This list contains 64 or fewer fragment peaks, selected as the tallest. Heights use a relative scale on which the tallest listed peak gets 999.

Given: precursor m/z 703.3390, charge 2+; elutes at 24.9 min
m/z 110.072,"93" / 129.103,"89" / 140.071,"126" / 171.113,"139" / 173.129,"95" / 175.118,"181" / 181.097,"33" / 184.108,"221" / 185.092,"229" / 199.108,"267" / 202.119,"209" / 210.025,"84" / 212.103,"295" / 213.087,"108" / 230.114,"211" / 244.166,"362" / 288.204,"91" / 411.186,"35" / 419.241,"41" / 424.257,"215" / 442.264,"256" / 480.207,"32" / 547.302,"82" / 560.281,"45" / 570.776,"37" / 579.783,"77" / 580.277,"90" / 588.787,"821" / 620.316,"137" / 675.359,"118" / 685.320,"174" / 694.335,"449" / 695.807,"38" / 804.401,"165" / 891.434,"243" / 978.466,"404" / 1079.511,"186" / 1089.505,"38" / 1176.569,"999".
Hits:
1. QTPTSSEQQMLR, probability 0.99
Formula: C56H96N18O22S | Mass error: -2.3 ppm | Share of listed intensity explained: 70% | Backbone bonds with an ion: 10 of 11 | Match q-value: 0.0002 | Taxon: Toxoplasma gondii | Neutral mass: 1404.663 Da
Annotation: int(TP-CO) at 171.113, y1 at 175.118, int(TP-H2O) at 181.097, int(TP) at 199.108, a2 at 202.119, b2-H2O at 212.103, b2-NH3 at 213.087, b2 at 230.114, y2 at 288.204, b4-NH3 at 411.186, y3 at 419.241, y4 at 547.302, y10-H2O(2+) at 579.783, y10-NH3(2+) at 580.277, y10(2+) at 588.787, y5 at 675.359, p-H2O(2+) at 694.335, y6 at 804.401, y7 at 891.434, y8 at 978.466, y9 at 1079.511, y10 at 1176.569

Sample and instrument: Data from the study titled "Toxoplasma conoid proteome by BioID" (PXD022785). Sample origin: Toxoplasma gondii RH. Digested with trypsin. The mass spectrometer used for acquisition was Q Exactive.